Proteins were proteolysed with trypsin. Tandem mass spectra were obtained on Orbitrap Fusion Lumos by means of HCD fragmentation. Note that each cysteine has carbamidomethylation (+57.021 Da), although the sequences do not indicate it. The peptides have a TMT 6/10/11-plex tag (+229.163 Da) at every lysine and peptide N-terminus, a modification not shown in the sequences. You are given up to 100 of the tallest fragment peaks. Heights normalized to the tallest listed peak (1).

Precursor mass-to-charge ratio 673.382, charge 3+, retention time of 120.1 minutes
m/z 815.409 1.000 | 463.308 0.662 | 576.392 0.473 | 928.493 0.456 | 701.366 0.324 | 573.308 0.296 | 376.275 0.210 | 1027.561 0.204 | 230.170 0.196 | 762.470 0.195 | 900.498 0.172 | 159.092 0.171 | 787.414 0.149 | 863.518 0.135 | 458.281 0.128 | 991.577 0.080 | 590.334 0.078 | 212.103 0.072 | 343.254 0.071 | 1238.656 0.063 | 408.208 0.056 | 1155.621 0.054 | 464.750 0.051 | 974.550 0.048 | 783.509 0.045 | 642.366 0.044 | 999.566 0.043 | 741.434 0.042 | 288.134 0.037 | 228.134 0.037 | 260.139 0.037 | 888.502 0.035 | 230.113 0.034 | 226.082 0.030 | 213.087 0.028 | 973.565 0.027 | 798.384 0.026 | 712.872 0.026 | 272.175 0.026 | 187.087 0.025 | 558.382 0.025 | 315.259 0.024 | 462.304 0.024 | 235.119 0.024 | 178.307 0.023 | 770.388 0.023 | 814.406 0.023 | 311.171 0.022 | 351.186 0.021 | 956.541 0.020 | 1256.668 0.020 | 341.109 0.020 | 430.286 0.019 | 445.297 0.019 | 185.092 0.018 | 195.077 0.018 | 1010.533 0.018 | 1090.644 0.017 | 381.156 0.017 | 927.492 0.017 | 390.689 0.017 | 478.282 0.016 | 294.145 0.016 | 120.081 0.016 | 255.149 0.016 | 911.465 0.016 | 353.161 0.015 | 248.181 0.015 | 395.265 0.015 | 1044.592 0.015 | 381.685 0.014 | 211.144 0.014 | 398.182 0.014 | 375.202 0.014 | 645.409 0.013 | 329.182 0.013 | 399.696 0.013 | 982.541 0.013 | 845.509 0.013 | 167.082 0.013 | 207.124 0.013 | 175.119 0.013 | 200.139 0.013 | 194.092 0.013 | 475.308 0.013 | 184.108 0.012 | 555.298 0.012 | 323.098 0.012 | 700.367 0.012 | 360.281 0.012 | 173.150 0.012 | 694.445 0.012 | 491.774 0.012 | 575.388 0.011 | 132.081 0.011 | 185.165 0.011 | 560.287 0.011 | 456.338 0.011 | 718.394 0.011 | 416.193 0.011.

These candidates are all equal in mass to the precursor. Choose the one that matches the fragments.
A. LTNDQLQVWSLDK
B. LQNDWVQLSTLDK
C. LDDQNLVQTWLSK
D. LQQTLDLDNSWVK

C, peptide LDDQNLVQTWLSK. b and y ions matched in the spectrum: 2 for A, 2 for B, 16 for C and 2 for D.

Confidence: 99%
Labelled peaks: 815.409: b5; 463.308: y2; 576.392: y3; 928.493: b6; 701.366: b4; 573.308: b3; 376.275: y1; 1027.561: b7; 230.170: tag ion; 762.470: y4; 900.498: a6; 159.092: imm(W); 787.414: a5; 863.518: y5; 458.281: b2; 991.577: y6; 212.103: QT-18 internal; 343.254: b1; 1238.656: b9-18; 1155.621: b8; 974.550: y6-17; 999.566: a7; 288.134: TW internal; 228.134: NL internal; 260.139: TW-28 internal; 230.113: QT internal; 973.565: y6-18; 798.384: b5-17; 558.382: y3-18; 315.259: a1; 311.171: VQT-18 internal; 1256.668: b9; 430.286: a2; 445.297: y2-18; 1010.533: b7-17; 1090.644: y7; 911.465: b6-17; 398.182: QTW-18 internal; 329.182: VQT internal; 845.509: y5-18; 200.139: NL-28 internal; 555.298: b3-18; 416.193: QTW internal